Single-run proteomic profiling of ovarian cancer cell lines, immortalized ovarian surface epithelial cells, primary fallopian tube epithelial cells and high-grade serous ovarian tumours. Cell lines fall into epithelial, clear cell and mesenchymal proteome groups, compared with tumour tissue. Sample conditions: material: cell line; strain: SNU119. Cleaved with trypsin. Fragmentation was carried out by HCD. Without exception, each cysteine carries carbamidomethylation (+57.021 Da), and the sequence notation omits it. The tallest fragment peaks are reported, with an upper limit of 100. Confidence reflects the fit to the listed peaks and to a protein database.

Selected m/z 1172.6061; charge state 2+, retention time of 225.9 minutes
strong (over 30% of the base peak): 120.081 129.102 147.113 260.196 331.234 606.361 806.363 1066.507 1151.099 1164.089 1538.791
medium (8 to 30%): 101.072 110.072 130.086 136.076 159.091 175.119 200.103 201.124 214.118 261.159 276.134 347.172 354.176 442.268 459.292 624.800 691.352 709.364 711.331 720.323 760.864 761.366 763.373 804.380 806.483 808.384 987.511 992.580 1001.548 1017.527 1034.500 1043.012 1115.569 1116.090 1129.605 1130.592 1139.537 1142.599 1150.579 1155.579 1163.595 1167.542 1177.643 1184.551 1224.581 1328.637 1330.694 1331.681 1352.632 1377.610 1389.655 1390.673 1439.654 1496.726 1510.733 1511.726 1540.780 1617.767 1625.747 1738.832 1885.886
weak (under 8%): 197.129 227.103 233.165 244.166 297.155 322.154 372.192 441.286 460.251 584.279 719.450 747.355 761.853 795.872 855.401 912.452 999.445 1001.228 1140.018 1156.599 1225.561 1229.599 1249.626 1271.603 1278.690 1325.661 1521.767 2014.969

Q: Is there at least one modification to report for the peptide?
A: Yes - carbamylation on the N-terminus.

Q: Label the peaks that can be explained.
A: 147.113 (y1+), 260.196 (y2+), 331.234 (y3+), 459.292 (y4+), 606.361 (y5+), 719.450 (y6+), 806.483 (y7+), 992.580 (y9+), 1177.643 (y11+), 1278.690 (y12+), 1538.791 (y14+), 1115.569 (y20++), 214.118 (b2+), 372.192 (b4+), 691.352 (b6+), 806.363 (b7+), 1066.507 (b9+), 1167.542 (b10+), 584.279 (b10++), 1224.581 (b11+), 1352.632 (b12+), 1439.654 (b13+), 720.323 (b13++), 1625.747 (b15+), 1738.832 (b16+), 1885.886 (b17+), 1043.012 (b19++), 129.102 (y1-H2O+), 130.086 (y1-NH3+), 442.268 (y4-NH3+), 1521.767 (y14-NH3+), 297.155 (b3-H2O+), 354.176 (b4-H2O+), 711.331 (b13-H2O++), 760.864 (b14-H2O++), 761.366 (b14-NH3++), 804.380 (b15-H2O++), 1034.500 (b19-NH3++), 1163.595 (precursor-H2O++), 1164.089 (precursor-NH3++), 200.103 (QA internal), 201.124 (VT internal), 233.165 (LF-CO internal), 261.159 (LF internal), 276.134 (FQ internal), 347.172 (FQA internal), 101.072 (Q immonium), 120.081 (F immonium), 136.076 (Y immonium)

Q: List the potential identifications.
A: (carb)-AVTGYRDPYTGQSVSLFQALK [high, 99%]

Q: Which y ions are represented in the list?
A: y1, y2, y3, y4, y5, y6, y7, y9, y11, y12, y14 and y20.

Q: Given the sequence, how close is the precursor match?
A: The calculated value is m/z 1172.6002, and the resulting error is +5.0 ppm.